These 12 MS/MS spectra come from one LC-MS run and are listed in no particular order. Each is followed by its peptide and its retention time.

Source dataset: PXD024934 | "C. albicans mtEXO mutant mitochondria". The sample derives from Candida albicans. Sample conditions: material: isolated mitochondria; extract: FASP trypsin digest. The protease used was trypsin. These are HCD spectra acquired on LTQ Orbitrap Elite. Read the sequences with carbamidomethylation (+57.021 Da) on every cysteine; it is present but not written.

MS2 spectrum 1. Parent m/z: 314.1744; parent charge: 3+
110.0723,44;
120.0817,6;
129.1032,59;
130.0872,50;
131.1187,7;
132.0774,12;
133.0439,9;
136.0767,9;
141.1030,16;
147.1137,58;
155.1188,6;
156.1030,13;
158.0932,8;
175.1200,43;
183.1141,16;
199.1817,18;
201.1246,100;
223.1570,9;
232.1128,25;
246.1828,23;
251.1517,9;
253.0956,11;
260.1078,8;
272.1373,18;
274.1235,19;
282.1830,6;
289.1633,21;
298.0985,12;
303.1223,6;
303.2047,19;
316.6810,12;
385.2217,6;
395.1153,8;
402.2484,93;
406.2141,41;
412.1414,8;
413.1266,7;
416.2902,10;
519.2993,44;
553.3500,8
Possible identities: {"LNCHIGVK": "99%"}
Annotation:
110.0723,44 <imm. H>;
120.0817,6 <?>;
129.1032,59 <y1-H2O+>;
130.0872,50 <y1-NH3+>;
131.1187,7 <?>;
132.0774,12 <?>;
133.0439,9 <imm. C(cam)>;
136.0767,9 <?>;
141.1030,16 <?>;
147.1137,58 <y1+>;
155.1188,6 <?>;
156.1030,13 <?>;
158.0932,8 <?>;
175.1200,43 <?>;
183.1141,16 <?>;
199.1817,18 <?>;
201.1246,100 <?>;
223.1570,9 <?>;
232.1128,25 <?>;
246.1828,23 <y2+>;
251.1517,9 <?>;
253.0956,11 <?>;
260.1078,8 <?>;
272.1373,18 <?>;
274.1235,19 <?>;
282.1830,6 <?>;
289.1633,21 <?>;
298.0985,12 <?>;
303.1223,6 <?>;
303.2047,19 <y3+>;
316.6810,12 <?>;
385.2217,6 <?>;
395.1153,8 <?>;
402.2484,93 <?>;
406.2141,41 <?>;
412.1414,8 <internal-NCH>;
413.1266,7 <?>;
416.2902,10 <y4+>;
519.2993,44 <?>;
553.3500,8 <y5+>
Retention time: 27.4 min

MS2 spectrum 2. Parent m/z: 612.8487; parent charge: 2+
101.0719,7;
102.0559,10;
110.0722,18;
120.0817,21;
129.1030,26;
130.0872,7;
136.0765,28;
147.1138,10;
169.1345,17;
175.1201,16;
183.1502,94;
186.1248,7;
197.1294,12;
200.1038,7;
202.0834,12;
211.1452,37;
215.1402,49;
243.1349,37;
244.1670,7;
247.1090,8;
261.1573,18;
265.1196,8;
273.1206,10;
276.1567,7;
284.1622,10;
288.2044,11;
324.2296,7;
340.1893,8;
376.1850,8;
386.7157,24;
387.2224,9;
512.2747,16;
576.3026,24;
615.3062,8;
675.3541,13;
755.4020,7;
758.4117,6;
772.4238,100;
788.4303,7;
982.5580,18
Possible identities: {"IEPIPVSIDNK": "99%"}
Annotation:
101.0719,7 <?>;
102.0559,10 <imm. E>;
110.0722,18 <?>;
120.0817,21 <?>;
129.1030,26 <y1-H2O+>;
130.0872,7 <y1-NH3+>;
136.0765,28 <?>;
147.1138,10 <y1+>;
169.1345,17 <internal-PV-CO>;
175.1201,16 <?>;
183.1502,94 <internal-PI-CO>;
186.1248,7 <?>;
197.1294,12 <internal-PV>;
200.1038,7 <?>;
202.0834,12 <?>;
211.1452,37 <internal-PI>;
215.1402,49 <a2+>;
243.1349,37 <b2+>;
244.1670,7 <?>;
247.1090,8 <?>;
261.1573,18 <y2+>;
265.1196,8 <?>;
273.1206,10 <?>;
276.1567,7 <?>;
284.1622,10 <internal-PVS>;
288.2044,11 <?>;
324.2296,7 <?>;
340.1893,8 <b3+>;
376.1850,8 <y3+>;
386.7157,24 <y7++>;
387.2224,9 <?>;
512.2747,16 <internal-PVSID>;
576.3026,24 <y5+>;
615.3062,8 <?>;
675.3541,13 <?>;
755.4020,7 <y7-NH3+>;
758.4117,6 <?>;
772.4238,100 <y7+>;
788.4303,7 <?>;
982.5580,18 <y9+>
Retention time: 74.6 min

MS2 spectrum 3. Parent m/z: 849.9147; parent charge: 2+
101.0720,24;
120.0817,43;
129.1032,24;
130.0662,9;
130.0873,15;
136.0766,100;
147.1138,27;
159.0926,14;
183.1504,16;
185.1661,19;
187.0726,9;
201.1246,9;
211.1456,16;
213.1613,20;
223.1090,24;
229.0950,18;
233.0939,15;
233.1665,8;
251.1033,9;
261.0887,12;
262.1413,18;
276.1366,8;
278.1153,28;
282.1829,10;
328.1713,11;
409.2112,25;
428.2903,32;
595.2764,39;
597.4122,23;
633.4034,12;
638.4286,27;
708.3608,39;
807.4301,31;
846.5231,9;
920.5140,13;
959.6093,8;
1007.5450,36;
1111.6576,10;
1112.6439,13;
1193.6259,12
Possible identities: {"YNNNWSIVLGEFDK": "99%"}
Annotation:
101.0720,24 <?>;
120.0817,43 <imm. F>;
129.1032,24 <y1-H2O+>;
130.0662,9 <?>;
130.0873,15 <y1-NH3+>;
136.0766,100 <imm. Y>;
147.1138,27 <y1+>;
159.0926,14 <imm. W>;
183.1504,16 <?>;
185.1661,19 <internal-IV-CO>;
187.0726,9 <internal-GE>;
201.1246,9 <internal-SI>;
211.1456,16 <?>;
213.1613,20 <internal-IV>;
223.1090,24 <?>;
229.0950,18 <internal-NN>;
233.0939,15 <?>;
233.1665,8 <?>;
251.1033,9 <?>;
261.0887,12 <b2-NH3+>;
262.1413,18 <y2+>;
276.1366,8 <?>;
278.1153,28 <b2+>;
282.1829,10 <?>;
328.1713,11 <?>;
409.2112,25 <y3+>;
428.2903,32 <?>;
595.2764,39 <y5+>;
597.4122,23 <?>;
633.4034,12 <?>;
638.4286,27 <?>;
708.3608,39 <y6+>;
807.4301,31 <y7+>;
846.5231,9 <?>;
920.5140,13 <y8+>;
959.6093,8 <?>;
1007.5450,36 <y9+>;
1111.6576,10 <?>;
1112.6439,13 <?>;
1193.6259,12 <y10+>
Retention time: 136.9 min

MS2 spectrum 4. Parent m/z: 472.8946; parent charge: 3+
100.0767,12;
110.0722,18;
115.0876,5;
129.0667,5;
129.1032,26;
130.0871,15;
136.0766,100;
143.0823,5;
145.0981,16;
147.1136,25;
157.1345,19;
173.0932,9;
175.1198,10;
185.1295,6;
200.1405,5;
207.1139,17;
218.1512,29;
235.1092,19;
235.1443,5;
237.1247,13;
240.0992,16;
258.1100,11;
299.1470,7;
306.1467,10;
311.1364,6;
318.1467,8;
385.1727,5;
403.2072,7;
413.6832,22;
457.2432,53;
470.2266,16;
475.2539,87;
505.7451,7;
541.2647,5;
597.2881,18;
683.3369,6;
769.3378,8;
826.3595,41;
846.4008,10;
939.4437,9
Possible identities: {"ATYAALGGDGHNNR": "99%"}
Annotation:
100.0767,12 <?>;
110.0722,18 <imm. H>;
115.0876,5 <internal-AA-CO>;
129.0667,5 <?>;
129.1032,26 <?>;
130.0871,15 <?>;
136.0766,100 <imm. Y>;
143.0823,5 <internal-AA>;
145.0981,16 <a2+>;
147.1136,25 <?>;
157.1345,19 <internal-AL-CO>;
173.0932,9 <b2+>;
175.1198,10 <y1+>;
185.1295,6 <internal-AL>;
200.1405,5 <?>;
207.1139,17 <internal-YA-CO>;
218.1512,29 <?>;
235.1092,19 <internal-YA>;
235.1443,5 <?>;
237.1247,13 <?>;
240.0992,16 <?>;
258.1100,11 <?>;
299.1470,7 <y5++>;
306.1467,10 <internal-YAA>;
311.1364,6 <?>;
318.1467,8 <b3-H2O+>;
385.1727,5 <y7++>;
403.2072,7 <y3+>;
413.6832,22 <y8++>;
457.2432,53 <?>;
470.2266,16 <y9++>;
475.2539,87 <?>;
505.7451,7 <y10++>;
541.2647,5 <y11++>;
597.2881,18 <y5+>;
683.3369,6 <?>;
769.3378,8 <y7+>;
826.3595,41 <y8+>;
846.4008,10 <?>;
939.4437,9 <y9+>
Retention time: 27.3 min

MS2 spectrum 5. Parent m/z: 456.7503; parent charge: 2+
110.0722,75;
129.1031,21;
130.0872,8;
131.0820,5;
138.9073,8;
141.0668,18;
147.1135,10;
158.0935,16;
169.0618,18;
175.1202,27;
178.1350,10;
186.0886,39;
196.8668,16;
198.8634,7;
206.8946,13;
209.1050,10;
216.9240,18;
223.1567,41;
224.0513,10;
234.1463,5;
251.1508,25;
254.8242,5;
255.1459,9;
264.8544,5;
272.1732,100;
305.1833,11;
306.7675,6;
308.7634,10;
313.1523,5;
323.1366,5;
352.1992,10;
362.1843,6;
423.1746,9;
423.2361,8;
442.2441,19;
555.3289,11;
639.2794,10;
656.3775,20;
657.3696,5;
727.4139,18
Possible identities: {"ANATIHASK": "99%"}
Annotation:
110.0722,75 <imm. H>;
129.1031,21 <y1-H2O+>;
130.0872,8 <y1-NH3+>;
131.0820,5 <?>;
138.9073,8 <?>;
141.0668,18 <?>;
147.1135,10 <y1+>;
158.0935,16 <a2+>;
169.0618,18 <b2-NH3+>;
175.1202,27 <?>;
178.1350,10 <?>;
186.0886,39 <b2+>;
196.8668,16 <?>;
198.8634,7 <?>;
206.8946,13 <?>;
209.1050,10 <?>;
216.9240,18 <?>;
223.1567,41 <?>;
224.0513,10 <?>;
234.1463,5 <y2+>;
251.1508,25 <?>;
254.8242,5 <?>;
255.1459,9 <?>;
264.8544,5 <?>;
272.1732,100 <?>;
305.1833,11 <y3+>;
306.7675,6 <?>;
308.7634,10 <?>;
313.1523,5 <?>;
323.1366,5 <?>;
352.1992,10 <internal-TIH>;
362.1843,6 <?>;
423.1746,9 <?>;
423.2361,8 <internal-ATIH>;
442.2441,19 <y4+>;
555.3289,11 <y5+>;
639.2794,10 <?>;
656.3775,20 <y6+>;
657.3696,5 <?>;
727.4139,18 <y7+>
Retention time: 17.3 min

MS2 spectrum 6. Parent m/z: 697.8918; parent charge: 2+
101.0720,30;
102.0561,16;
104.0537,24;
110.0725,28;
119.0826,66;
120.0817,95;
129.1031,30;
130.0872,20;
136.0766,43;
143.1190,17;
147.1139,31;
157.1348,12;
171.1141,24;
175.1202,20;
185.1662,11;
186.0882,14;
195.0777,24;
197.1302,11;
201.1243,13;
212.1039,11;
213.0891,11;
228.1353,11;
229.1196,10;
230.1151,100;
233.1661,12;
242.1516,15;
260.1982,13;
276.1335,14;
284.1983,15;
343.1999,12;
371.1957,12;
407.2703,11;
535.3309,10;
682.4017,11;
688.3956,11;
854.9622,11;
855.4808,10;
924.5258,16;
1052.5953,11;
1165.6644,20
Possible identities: {"TQLQELFQFLK": "99%"}
Annotation:
101.0720,30 <imm. Q>;
102.0561,16 <imm. E>;
104.0537,24 <?>;
110.0725,28 <?>;
119.0826,66 <?>;
120.0817,95 <imm. F>;
129.1031,30 <y1-H2O+>;
130.0872,20 <y1-NH3+>;
136.0766,43 <?>;
143.1190,17 <?>;
147.1139,31 <y1+>;
157.1348,12 <?>;
171.1141,24 <?>;
175.1202,20 <?>;
185.1662,11 <?>;
186.0882,14 <?>;
195.0777,24 <?>;
197.1302,11 <?>;
201.1243,13 <?>;
212.1039,11 <b2-H2O+>;
213.0891,11 <b2-NH3+>;
228.1353,11 <?>;
229.1196,10 <?>;
230.1151,100 <b2+>;
233.1661,12 <?>;
242.1516,15 <internal-QL>;
260.1982,13 <y2+>;
276.1335,14 <?>;
284.1983,15 <?>;
343.1999,12 <b3+>;
371.1957,12 <internal-LQE>;
407.2703,11 <y3+>;
535.3309,10 <y4+>;
682.4017,11 <y5+>;
688.3956,11 <?>;
854.9622,11 <?>;
855.4808,10 <?>;
924.5258,16 <y7+>;
1052.5953,11 <y8+>;
1165.6644,20 <y9+>
Retention time: 157.9 min

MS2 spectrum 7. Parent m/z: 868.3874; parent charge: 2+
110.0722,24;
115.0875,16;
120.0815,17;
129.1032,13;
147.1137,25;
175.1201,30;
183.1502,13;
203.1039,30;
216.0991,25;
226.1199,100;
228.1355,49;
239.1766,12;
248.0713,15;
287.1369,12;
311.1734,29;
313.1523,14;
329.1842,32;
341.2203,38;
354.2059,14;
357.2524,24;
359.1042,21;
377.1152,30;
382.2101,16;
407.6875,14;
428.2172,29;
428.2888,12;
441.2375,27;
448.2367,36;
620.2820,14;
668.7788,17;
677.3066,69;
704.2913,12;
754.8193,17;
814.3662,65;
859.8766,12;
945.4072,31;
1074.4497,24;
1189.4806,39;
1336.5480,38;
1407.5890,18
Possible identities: {"INTAFDEMHGGDCIR": "99%"}
Annotation:
110.0722,24 <imm. H>;
115.0875,16 <?>;
120.0815,17 <imm. F>;
129.1032,13 <?>;
147.1137,25 <?>;
175.1201,30 <y1+>;
183.1502,13 <?>;
203.1039,30 <?>;
216.0991,25 <internal-NT>;
226.1199,100 <?>;
228.1355,49 <b2+>;
239.1766,12 <?>;
248.0713,15 <?>;
287.1369,12 <internal-NTA>;
311.1734,29 <b3-H2O+>;
313.1523,14 <?>;
329.1842,32 <b3+>;
341.2203,38 <?>;
354.2059,14 <?>;
357.2524,24 <?>;
359.1042,21 <?>;
377.1152,30 <?>;
382.2101,16 <b4-H2O+>;
407.6875,14 <y7++>;
428.2172,29 <?>;
428.2888,12 <?>;
441.2375,27 <?>;
448.2367,36 <y3+>;
620.2820,14 <y5+>;
668.7788,17 <y11++>;
677.3066,69 <y6+>;
704.2913,12 <y12++>;
754.8193,17 <y13++>;
814.3662,65 <y7+>;
859.8766,12 <p-NH3++>;
945.4072,31 <y8+>;
1074.4497,24 <y9+>;
1189.4806,39 <y10+>;
1336.5480,38 <y11+>;
1407.5890,18 <y12+>
Retention time: 62.0 min

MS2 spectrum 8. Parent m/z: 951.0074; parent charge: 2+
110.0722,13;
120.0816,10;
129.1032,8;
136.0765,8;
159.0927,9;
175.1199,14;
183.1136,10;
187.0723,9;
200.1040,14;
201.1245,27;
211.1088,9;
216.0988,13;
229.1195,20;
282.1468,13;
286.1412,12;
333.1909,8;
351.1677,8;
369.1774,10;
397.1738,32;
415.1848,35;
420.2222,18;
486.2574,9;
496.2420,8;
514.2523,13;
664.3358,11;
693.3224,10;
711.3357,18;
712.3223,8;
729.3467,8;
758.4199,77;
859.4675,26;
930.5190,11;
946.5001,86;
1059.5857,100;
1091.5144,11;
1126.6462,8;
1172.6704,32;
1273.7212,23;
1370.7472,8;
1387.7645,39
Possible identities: {"EVADVNTIISTPGAISASR": "99%"}
Annotation:
110.0722,13 <?>;
120.0816,10 <?>;
129.1032,8 <?>;
136.0765,8 <?>;
159.0927,9 <?>;
175.1199,14 <y1+>;
183.1136,10 <?>;
187.0723,9 <internal-AD>;
200.1040,14 <?>;
201.1245,27 <a2+>;
211.1088,9 <b2-H2O+>;
216.0988,13 <internal-NT>;
229.1195,20 <b2+>;
282.1468,13 <b3-H2O+>;
286.1412,12 <internal-VAD>;
333.1909,8 <y3+>;
351.1677,8 <?>;
369.1774,10 <?>;
397.1738,32 <b4-H2O+>;
415.1848,35 <b4+>;
420.2222,18 <y4+>;
486.2574,9 <a5+>;
496.2420,8 <b5-H2O+>;
514.2523,13 <b5+>;
664.3358,11 <?>;
693.3224,10 <?>;
711.3357,18 <b7-H2O+>;
712.3223,8 <b7-NH3+>;
729.3467,8 <b7+>;
758.4199,77 <y8+>;
859.4675,26 <y9+>;
930.5190,11 <?>;
946.5001,86 <y10+>;
1059.5857,100 <y11+>;
1091.5144,11 <?>;
1126.6462,8 <?>;
1172.6704,32 <y12+>;
1273.7212,23 <y13+>;
1370.7472,8 <y14-NH3+>;
1387.7645,39 <y14+>
Retention time: 99.2 min

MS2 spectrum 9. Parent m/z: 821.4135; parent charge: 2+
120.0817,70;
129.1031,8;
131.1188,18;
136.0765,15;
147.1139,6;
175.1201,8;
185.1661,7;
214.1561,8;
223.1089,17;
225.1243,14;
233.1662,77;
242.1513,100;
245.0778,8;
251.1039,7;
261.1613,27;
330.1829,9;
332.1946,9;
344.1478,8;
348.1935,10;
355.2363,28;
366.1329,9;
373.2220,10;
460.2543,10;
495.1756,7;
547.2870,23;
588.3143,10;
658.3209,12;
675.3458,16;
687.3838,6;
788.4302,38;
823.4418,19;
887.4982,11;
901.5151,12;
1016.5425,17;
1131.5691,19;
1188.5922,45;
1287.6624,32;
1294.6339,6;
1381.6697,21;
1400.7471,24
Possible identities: {"FISYDEVIQSGANAK": "99%"}
Annotation:
120.0817,70 <imm. F>;
129.1031,8 <y1-H2O+>;
131.1188,18 <?>;
136.0765,15 <imm. Y>;
147.1139,6 <y1+>;
175.1201,8 <?>;
185.1661,7 <?>;
214.1561,8 <?>;
223.1089,17 <internal-SY-CO>;
225.1243,14 <?>;
233.1662,77 <a2+>;
242.1513,100 <?>;
245.0778,8 <internal-DE>;
251.1039,7 <internal-SY>;
261.1613,27 <b2+>;
330.1829,9 <b3-H2O+>;
332.1946,9 <y3+>;
344.1478,8 <internal-DEV>;
348.1935,10 <b3+>;
355.2363,28 <?>;
366.1329,9 <internal-SYD>;
373.2220,10 <?>;
460.2543,10 <y5+>;
495.1756,7 <internal-SYDE>;
547.2870,23 <y6+>;
588.3143,10 <?>;
658.3209,12 <y7-NH3+>;
675.3458,16 <y7+>;
687.3838,6 <?>;
788.4302,38 <y8+>;
823.4418,19 <?>;
887.4982,11 <y9+>;
901.5151,12 <?>;
1016.5425,17 <y10+>;
1131.5691,19 <y11+>;
1188.5922,45 <?>;
1287.6624,32 <?>;
1294.6339,6 <y12+>;
1381.6697,21 <y13+>;
1400.7471,24 <?>
Probable co-eluting peptide: IQIVGDDLTVTNPTR/2 at m/z 821.45, with y1+ 175.12, b2+ 242.15, b3+ 355.24, y3+ 373.22, y5+ 588.31, y6+ 687.38, y8+ 901.52, y11+ 1188.59, y12+ 1287.66, y13+ 1400.75
Retention time: 89.2 min

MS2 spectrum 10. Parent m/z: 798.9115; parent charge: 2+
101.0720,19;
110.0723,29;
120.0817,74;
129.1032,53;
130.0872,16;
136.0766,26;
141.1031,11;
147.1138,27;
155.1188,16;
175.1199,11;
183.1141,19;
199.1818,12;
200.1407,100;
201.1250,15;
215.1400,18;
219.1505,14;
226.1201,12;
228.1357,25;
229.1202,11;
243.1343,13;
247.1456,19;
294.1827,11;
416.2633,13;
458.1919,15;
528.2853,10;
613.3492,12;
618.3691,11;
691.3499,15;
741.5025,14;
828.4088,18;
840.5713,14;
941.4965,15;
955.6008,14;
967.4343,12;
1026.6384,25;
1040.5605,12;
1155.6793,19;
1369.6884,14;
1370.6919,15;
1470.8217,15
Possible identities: {"NIDDVVLHYSFFK": "99%"}
Annotation:
101.0720,19 <?>;
110.0723,29 <imm. H>;
120.0817,74 <imm. F>;
129.1032,53 <y1-H2O+>;
130.0872,16 <y1-NH3+>;
136.0766,26 <imm. Y>;
141.1031,11 <?>;
147.1138,27 <y1+>;
155.1188,16 <?>;
175.1199,11 <?>;
183.1141,19 <?>;
199.1818,12 <?>;
200.1407,100 <a2+>;
201.1250,15 <internal-ID-CO>;
215.1400,18 <?>;
219.1505,14 <?>;
226.1201,12 <?>;
228.1357,25 <b2+>;
229.1202,11 <internal-ID>;
243.1343,13 <?>;
247.1456,19 <?>;
294.1827,11 <y2+>;
416.2633,13 <?>;
458.1919,15 <b4+>;
528.2853,10 <y4+>;
613.3492,12 <?>;
618.3691,11 <?>;
691.3499,15 <y5+>;
741.5025,14 <?>;
828.4088,18 <y6+>;
840.5713,14 <?>;
941.4965,15 <y7+>;
955.6008,14 <?>;
967.4343,12 <?>;
1026.6384,25 <?>;
1040.5605,12 <y8+>;
1155.6793,19 <?>;
1369.6884,14 <y11+>;
1370.6919,15 <y11+ isotope>;
1470.8217,15 <?>
Retention time: 131.0 min

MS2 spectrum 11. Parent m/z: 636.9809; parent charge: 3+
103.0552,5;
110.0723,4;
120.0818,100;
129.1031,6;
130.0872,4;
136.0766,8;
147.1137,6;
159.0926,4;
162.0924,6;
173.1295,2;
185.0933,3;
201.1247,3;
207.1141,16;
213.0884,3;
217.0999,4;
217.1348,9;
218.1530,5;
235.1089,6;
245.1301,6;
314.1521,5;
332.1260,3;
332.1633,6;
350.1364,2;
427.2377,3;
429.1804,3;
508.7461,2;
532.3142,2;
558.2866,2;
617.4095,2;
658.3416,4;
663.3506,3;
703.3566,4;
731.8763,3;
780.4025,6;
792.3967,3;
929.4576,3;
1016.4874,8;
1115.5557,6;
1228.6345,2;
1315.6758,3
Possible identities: {"FSDPFSIVSHEMSNLAK": "99%"}
Annotation:
103.0552,5 <?>;
110.0723,4 <imm. H>;
120.0818,100 <imm. F>;
129.1031,6 <y1-H2O+>;
130.0872,4 <y1-NH3+>;
136.0766,8 <?>;
147.1137,6 <y1+>;
159.0926,4 <?>;
162.0924,6 <?>;
173.1295,2 <?>;
185.0933,3 <internal-DP-CO>;
201.1247,3 <y2-NH3+>;
207.1141,16 <a2+>;
213.0884,3 <internal-DP>;
217.0999,4 <b2-H2O+>;
217.1348,9 <internal-PF-CO>;
218.1530,5 <y2+>;
235.1089,6 <b2+>;
245.1301,6 <internal-PF>;
314.1521,5 <internal-PFS-H2O>;
332.1260,3 <b3-H2O+>;
332.1633,6 <internal-PFS>;
350.1364,2 <b3+>;
427.2377,3 <?>;
429.1804,3 <b4-H2O+>;
508.7461,2 <y9++>;
532.3142,2 <y5+>;
558.2866,2 <y10++>;
617.4095,2 <?>;
658.3416,4 <y12++>;
663.3506,3 <y6+>;
703.3566,4 <?>;
731.8763,3 <y13++>;
780.4025,6 <y14++>;
792.3967,3 <y7+>;
929.4576,3 <y8+>;
1016.4874,8 <y9+>;
1115.5557,6 <y10+>;
1228.6345,2 <y11+>;
1315.6758,3 <y12+>
Retention time: 148.5 min

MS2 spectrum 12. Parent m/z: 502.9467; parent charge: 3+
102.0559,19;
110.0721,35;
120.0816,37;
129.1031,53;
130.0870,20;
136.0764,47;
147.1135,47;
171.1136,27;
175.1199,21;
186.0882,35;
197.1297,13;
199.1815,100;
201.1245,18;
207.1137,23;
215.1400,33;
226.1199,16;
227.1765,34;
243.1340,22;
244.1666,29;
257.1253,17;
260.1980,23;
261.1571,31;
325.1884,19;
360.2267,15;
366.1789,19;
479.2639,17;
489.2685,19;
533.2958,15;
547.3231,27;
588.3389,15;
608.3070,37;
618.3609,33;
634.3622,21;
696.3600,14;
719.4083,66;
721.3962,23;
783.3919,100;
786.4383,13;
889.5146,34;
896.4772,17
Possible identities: {"LEVHEIPTVEVNK": "99%"}
Annotation:
102.0559,19 <imm. E>;
110.0721,35 <imm. H>;
120.0816,37 <?>;
129.1031,53 <y1-H2O+>;
130.0870,20 <y1-NH3+>;
136.0764,47 <?>;
147.1135,47 <y1+>;
171.1136,27 <?>;
175.1199,21 <?>;
186.0882,35 <?>;
197.1297,13 <?>;
199.1815,100 <?>;
201.1245,18 <?>;
207.1137,23 <?>;
215.1400,33 <a2+>;
226.1199,16 <?>;
227.1765,34 <?>;
243.1340,22 <b2+>;
244.1666,29 <?>;
257.1253,17 <?>;
260.1980,23 <?>;
261.1571,31 <y2+>;
325.1884,19 <?>;
360.2267,15 <y3+>;
366.1789,19 <internal-EVH>;
479.2639,17 <b4+>;
489.2685,19 <y4+>;
533.2958,15 <?>;
547.3231,27 <?>;
588.3389,15 <y5+>;
608.3070,37 <b5+>;
618.3609,33 <?>;
634.3622,21 <?>;
696.3600,14 <?>;
719.4083,66 <?>;
721.3962,23 <b6+>;
783.3919,100 <?>;
786.4383,13 <y7+>;
889.5146,34 <?>;
896.4772,17 <?>
Probable co-eluting peptide: IGITASALTR/2 at m/z 501.80, with b2+ 171.11, y1+ 175.12, y5+ 547.32, y6+ 618.36, y7+ 719.41, y9+ 889.51
Retention time: 64.4 min